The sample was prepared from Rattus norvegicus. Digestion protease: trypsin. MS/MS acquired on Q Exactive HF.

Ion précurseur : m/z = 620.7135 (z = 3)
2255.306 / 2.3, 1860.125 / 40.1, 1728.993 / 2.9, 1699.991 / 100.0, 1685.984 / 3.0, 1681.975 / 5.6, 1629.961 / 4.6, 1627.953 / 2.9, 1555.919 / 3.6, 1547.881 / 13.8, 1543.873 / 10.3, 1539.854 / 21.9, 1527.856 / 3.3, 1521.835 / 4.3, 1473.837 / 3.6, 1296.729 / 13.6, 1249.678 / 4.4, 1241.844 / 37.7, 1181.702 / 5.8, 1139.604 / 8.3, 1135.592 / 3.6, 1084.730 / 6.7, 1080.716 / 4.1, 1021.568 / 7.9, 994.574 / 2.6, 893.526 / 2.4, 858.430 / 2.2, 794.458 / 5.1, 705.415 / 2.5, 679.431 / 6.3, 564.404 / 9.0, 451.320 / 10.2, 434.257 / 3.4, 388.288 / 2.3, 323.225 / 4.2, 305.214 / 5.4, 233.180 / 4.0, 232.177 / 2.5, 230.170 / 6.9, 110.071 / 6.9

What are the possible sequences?
[+304.2071]-EK[+304.2071]TVDDLK[+304.2071] - almost certain, 99%

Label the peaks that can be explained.
305.21 = whole tag | 434.26 = b1+ | 451.32 = y1+ | 564.40 = y2+ | 679.43 = y3+ | 705.42 = b7++ | 794.46 = y4+ | 893.53 = y5+ | 994.57 = y6+ | 1181.70 = b5+ | 1296.73 = b6+ | 1860.13 = p+

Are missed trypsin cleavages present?
1 skipped, after K2.

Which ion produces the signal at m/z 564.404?
The peak at m/z 564.404 belongs to y2+, i.e. the last 2 residues (LK), charge 1+.